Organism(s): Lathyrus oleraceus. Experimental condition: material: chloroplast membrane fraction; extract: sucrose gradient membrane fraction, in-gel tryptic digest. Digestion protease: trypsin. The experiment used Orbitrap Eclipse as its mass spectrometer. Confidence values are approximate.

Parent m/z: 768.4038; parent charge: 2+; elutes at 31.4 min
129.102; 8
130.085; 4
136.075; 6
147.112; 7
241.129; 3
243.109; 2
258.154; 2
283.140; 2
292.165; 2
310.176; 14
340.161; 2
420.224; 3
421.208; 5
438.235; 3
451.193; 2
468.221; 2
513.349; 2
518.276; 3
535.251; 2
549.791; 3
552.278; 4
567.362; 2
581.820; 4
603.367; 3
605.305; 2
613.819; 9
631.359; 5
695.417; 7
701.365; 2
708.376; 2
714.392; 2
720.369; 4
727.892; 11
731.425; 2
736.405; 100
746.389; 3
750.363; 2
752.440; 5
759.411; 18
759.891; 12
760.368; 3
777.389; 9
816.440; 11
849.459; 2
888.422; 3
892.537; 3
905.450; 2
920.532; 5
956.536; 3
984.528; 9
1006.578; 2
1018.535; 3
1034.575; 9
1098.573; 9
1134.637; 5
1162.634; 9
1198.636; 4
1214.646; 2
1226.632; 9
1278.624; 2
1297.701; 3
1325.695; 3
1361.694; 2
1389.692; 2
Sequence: TRLM[Oxidation]IQGPANQYK, near certain
Elemental formula: C66H110N20O20S; Calculated mass: 1534.7926 Da; Mass error: +0.3 ppm; Intensity explained: 82%; Bond coverage: 9 of 12; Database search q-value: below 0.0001; Taxon: Pisum sativum
Labelled peaks: y1-H2O = 129.10, y1-NH3 = 130.09, immonium Y = 136.08, y1 = 147.11, b2-NH3 = 241.13, internal-NQ = 243.11, b2 = 258.15, internal-QGP = 283.14, y2-H2O = 292.17, y2 = 310.18, internal-GPAN = 340.16, y3-H2O = 420.22, y3-NH3 = 421.21, y3 = 438.24, b4 = 518.28, y4-NH3 = 535.25, b10 2+ = 549.79, y4 = 552.28, b5-CH4SO = 567.36, a5 = 603.37, b11-NH3 2+ = 605.31, b11 2+ = 613.82, b5 = 631.36, b6-CH4SO = 695.42, y6 = 720.37, p-CH4SO 2+ = 736.41, b7-CH4SO = 752.44, p-NH3 2+ = 759.89, y7-NH3 = 760.37, y7 = 777.39, b7 = 816.44, y8-NH3 = 888.42, y8 = 905.45, b9-CH4SO = 920.53, a9 = 956.54, b9 = 984.53, y9 = 1018.54, b10-CH4SO = 1034.58, b10 = 1098.57, b11-CH4SO = 1162.63, a11 = 1198.64, y11-CH4SO = 1214.65, b11 = 1226.63, b12-CH4SO = 1325.70, a12 = 1361.69, b12 = 1389.69